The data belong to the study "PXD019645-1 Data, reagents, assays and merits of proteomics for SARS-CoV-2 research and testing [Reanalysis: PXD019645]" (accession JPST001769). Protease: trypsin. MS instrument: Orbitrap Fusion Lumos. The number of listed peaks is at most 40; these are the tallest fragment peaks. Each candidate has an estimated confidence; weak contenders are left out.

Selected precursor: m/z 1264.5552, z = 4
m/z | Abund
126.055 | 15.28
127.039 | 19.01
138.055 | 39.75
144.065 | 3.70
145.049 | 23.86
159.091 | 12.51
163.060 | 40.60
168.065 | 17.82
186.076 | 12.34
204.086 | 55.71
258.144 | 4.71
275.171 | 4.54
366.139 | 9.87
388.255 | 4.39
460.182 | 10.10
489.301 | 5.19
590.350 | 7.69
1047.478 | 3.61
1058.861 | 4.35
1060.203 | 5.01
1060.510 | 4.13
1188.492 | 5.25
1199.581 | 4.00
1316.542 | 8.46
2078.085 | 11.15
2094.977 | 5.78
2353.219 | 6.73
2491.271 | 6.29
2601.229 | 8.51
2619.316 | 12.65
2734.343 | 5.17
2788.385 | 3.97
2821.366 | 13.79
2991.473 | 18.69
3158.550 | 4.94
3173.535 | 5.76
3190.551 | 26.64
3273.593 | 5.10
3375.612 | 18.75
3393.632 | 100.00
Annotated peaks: 275.171 is y2 | 388.255 is y3 | 489.301 is y4 | 590.350 is y5 | 2788.385 is y24 | 460.182 is b4 | 1188.492 is b10 | 1316.542 is b11 | 1047.478 is b18(2+) | 2601.229 is b22 | 258.144 is y2-NH3 | 138.055 is HexNAc fragment | 144.065 is HexNAc fragment | 168.065 is HexNAc-2H2O | 186.076 is HexNAc-H2O | 204.086 is HexNAc | 366.139 is HexHexNAc | 1199.581 is Y2(3+) | 3190.551 is Y0 | 3393.632 is Y1 | 159.091 is W immonium
Top candidate: DTWGLSDEHFQPRPEAVQFFN(+1864.63)VTTLQK
Reliability: fairly confident
Mass error: +1.1 ppm
Explained intensity: 61%
Measured neutral mass: 5054.192 Da